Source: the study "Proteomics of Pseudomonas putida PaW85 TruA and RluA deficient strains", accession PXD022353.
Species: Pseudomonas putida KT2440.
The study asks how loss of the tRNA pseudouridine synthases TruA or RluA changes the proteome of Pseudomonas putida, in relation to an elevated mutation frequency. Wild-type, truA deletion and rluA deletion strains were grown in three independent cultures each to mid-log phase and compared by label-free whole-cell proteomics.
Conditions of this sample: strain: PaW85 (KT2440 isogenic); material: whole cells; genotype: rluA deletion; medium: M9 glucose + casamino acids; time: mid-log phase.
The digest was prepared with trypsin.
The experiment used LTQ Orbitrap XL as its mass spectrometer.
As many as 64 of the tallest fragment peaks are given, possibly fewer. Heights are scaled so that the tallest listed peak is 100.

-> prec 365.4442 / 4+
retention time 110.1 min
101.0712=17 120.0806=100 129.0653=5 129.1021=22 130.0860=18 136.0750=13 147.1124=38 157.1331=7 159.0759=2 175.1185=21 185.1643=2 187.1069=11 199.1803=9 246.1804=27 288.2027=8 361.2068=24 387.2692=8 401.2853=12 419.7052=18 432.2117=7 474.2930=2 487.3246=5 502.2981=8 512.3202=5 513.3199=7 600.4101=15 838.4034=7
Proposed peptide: DKHIASADFLDVK (90%)
Modifications: none
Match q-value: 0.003
Protein match: UPF0312 protein PP_4981 (PP_4981, Q88D47)
Residues: 89-101
Order taken from the database: D1-D8
Fragment ions:
- 120.0806: imm F
- 129.1021: y1-H2O
- 130.0860: y1-NH3
- 147.1124: y1
- 159.0759: int. AS
- 246.1804: y2
- 361.2068: y3
- 419.7052: b8^2+
- 474.2930: y4
- 838.4034: b8